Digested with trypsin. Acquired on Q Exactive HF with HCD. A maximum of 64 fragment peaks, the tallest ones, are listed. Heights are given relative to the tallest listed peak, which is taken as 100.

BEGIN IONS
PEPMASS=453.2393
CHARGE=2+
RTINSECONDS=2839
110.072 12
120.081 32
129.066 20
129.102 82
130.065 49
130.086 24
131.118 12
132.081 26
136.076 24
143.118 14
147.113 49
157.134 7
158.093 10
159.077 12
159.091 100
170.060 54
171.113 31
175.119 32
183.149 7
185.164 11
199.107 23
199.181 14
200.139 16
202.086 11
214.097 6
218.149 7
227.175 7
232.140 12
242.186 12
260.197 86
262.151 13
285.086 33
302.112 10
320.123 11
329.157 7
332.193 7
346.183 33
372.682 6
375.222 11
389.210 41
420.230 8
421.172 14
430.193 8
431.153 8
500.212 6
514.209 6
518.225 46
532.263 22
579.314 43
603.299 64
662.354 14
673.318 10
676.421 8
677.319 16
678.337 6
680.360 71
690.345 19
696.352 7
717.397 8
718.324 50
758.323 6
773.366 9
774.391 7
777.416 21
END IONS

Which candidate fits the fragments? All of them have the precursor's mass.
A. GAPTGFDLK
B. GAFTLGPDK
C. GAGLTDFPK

Answer: A
Matches among the b and y ions: 8 for A, 4 for B and 4 for C.

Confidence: almost certain, 99%
Fragment annotation: 120.081 immonium F, 129.066 b2+, 129.102 y1-H2O+, 130.086 y1-NH3+, 147.113 y1+, 242.186 y2-H2O+, 260.197 y2+, 320.123 internal GFD, 375.222 y3+, 389.210 y7++, 421.172 internal TGFD, 518.225 internal PTGFD, 579.314 y5+, 662.354 y6-H2O+, 680.360 y6+, 777.416 y7+